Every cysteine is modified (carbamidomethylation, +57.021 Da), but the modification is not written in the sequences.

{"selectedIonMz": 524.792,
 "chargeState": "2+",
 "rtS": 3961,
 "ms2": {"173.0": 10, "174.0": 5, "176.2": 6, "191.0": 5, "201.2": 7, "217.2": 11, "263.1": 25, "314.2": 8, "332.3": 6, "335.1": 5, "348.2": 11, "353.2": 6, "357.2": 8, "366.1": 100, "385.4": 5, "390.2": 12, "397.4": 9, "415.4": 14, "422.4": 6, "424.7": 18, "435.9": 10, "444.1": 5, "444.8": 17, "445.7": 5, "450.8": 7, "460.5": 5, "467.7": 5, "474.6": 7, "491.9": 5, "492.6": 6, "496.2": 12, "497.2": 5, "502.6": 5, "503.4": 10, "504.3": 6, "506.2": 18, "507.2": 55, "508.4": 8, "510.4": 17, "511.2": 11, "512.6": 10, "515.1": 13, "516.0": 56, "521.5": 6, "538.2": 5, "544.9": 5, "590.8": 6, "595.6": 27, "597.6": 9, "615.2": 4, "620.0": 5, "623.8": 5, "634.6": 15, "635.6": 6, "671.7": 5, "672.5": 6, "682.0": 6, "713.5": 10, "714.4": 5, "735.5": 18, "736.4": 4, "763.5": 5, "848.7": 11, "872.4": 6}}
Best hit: SLLTIMTNR, 99%
Theoretical neutral mass: 1047.5747 Da; Bonds covered: 5 of 8; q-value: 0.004; Source protein: Vitamin D-binding protein (GC, Q3MHN5); Organism: Bos taurus; Stretches of unproven order: S1-L2, T7-R9
Peak annotations:
m/z 390.2: y3
m/z 521.5: y4
m/z 634.6: y5
m/z 735.5: y6
m/z 848.7: y7
m/z 201.2: b2
m/z 415.4: b4
m/z 503.4: y4-H2O
m/z 397.4: b4-H2O
m/z 510.4: b5-H2O
m/z 516.0: prec-H2O++
m/z 635.6: y5 isotope
m/z 736.4: y6 isotope

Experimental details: Sample from Grouper iridovirus. Experimental condition: strain: grouper kidney (GK) cell line; material: culture supernatant (secretome); treatment: Grouper iridovirus infection; dose: MOI 0.1; time: 24 hours post infection; extract: 0.1 µm filtered, 3 kDa concentrated supernatant proteins. The protease used was trypsin. MS instrument: LTQ Orbitrap Velos | fragmentation: CID. Low-resolution MS/MS; allow 0.5 m/z on fragment masses.